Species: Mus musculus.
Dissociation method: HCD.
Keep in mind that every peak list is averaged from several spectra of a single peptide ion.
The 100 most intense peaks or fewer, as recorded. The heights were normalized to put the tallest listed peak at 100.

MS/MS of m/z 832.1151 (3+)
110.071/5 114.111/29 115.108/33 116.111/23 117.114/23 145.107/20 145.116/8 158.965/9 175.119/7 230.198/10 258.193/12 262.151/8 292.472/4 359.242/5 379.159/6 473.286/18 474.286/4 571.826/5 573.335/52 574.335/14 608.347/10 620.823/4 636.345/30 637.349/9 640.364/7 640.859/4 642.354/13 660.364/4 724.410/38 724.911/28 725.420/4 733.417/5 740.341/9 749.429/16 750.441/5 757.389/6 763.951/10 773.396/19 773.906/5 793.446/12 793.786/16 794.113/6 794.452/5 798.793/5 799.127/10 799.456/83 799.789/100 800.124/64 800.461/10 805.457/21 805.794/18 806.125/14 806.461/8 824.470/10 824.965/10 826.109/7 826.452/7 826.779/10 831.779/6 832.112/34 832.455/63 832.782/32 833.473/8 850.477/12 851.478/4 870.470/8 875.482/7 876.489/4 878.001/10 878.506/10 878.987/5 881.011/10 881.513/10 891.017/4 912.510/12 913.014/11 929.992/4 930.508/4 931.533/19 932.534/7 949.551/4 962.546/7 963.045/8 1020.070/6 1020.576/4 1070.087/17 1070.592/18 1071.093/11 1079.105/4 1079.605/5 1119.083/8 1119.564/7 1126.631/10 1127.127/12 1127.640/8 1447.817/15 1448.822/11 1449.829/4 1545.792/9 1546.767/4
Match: (+144.10)-ITNYLTVPAHK(+144.10)LDS(+79.97)PTLSR, probability 0.99
PTMs: an iTRAQ 4-plex tag on the N-terminus, an iTRAQ 4-plex tag on K11 and phosphorylation on S14
Elemental formula: C103[13C]6H181N28[15N]2O34P
Matched intensity: 83%
Bond coverage: 13 of 18
Source protein: Sodium/hydrogen exchanger 1 (Slc9a1, Q61165)
Position in protein: 684-702
Protein's organism: Mus musculus
Stretches of unproven order: P8-H10, L12-D13, P15-L17
Assigned peaks:
799.79 precursor-98^3+ isotope
799.46 precursor-98^3+
800.12 precursor-98^3+ 2nd isotope
832.46 precursor^3+ isotope
573.34 y5
724.41 y12-98^2+
832.11 precursor^3+
115.11 tag reporter
832.78 precursor^3+ 2nd isotope
636.35 b4
114.11 tag reporter
724.91 y12-98^2+ isotope
116.11 tag reporter
117.11 tag reporter
145.11 tag ion
773.40 y12^2+
931.53 b7-18
1070.59 y18-98^2+ isotope
473.29 b3
1070.09 y18-98^2+
749.43 b5
1447.82 y12-98
574.34 y5 isotope
642.35 y6-98
258.19 b1
850.48 b6
912.51 b14-98^2+
1071.09 y18-98^2+ 2nd isotope
913.01 b14-98^2+ isotope
1448.82 y12-98 isotope
881.51 y15-98^2+ isotope
826.78 precursor-18^3+ 2nd isotope
230.20 a1
878.51 b13^2+ isotope
881.01 y15-98^2+
824.97 y14-98^2+ isotope
824.47 y14-98^2+
763.95 b11^2+
800.46 precursor-98^3+ 3rd isotope
608.35 a4
878.00 b13^2+
740.34 y6
1545.79 y12
637.35 b4 isotope
870.47 y8-98
963.05 y16-98^2+ isotope
262.15 y2
1119.08 y18^2+
806.46 int PAHK(+144.10)LD
640.36 y10-98^2+
932.53 b7-18 isotope
826.11 precursor-18^3+
826.45 precursor-18^3+ isotope
175.12 y1
962.55 y16-98^2+
757.39 y7-98
379.16 int TNY
773.91 y12^2+ isotope
571.83 y9-98^2+
359.24 b2
750.44 b5 isotope
110.07 imm H
949.55 b7
929.99 y15^2+
640.86 y10-98^2+ isotope
620.82 y9^2+
474.29 b3 isotope
930.51 y15^2+ isotope
851.48 b6 isotope
725.42 y12-98^2+ 2nd isotope
1449.83 y12-98 2nd isotope